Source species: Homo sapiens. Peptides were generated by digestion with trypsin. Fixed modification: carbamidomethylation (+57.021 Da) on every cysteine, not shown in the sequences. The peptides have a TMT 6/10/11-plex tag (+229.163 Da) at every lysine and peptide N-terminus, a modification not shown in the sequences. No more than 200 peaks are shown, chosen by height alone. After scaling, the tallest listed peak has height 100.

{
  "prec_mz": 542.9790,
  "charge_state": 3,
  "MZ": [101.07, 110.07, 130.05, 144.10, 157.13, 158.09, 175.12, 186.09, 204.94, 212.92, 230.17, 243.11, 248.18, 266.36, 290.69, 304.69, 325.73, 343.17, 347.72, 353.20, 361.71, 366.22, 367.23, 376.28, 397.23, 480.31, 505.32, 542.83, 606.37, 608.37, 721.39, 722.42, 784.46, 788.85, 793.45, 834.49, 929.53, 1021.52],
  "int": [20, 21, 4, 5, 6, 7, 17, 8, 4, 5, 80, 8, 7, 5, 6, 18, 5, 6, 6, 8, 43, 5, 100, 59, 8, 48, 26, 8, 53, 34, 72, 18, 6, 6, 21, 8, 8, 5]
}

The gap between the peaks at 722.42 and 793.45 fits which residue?
The spacing of 71.03 matches alanine (A), whose residue mass is 71.04.

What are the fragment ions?
376.28 (y1) | 505.32 (y2) | 606.37 (y3) | 721.39 (y4) | 834.49 (y5) | 367.23 (b1) | 480.31 (b2) | 608.37 (b3) | 304.69 (b3^2) | 722.42 (b4) | 361.71 (b4^2) | 793.45 (b5) | 397.23 (b5^2) | 353.20 (b4-NH3^2) | 158.09 (internal-NA-CO) | 186.09 (internal-NA) | 243.11 (internal-QN) | 101.07 (Q immonium) | 110.07 (H immonium) | 230.17 (tag ion)

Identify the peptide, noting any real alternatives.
{"HIQNAIDTEK": "confident"}

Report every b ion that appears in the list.
b1, b2, b3, b4 and b5.

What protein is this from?
ATP synthase peripheral stalk subunit b, mitochondrial (ATP5PB, P24539), residues 145 to 154.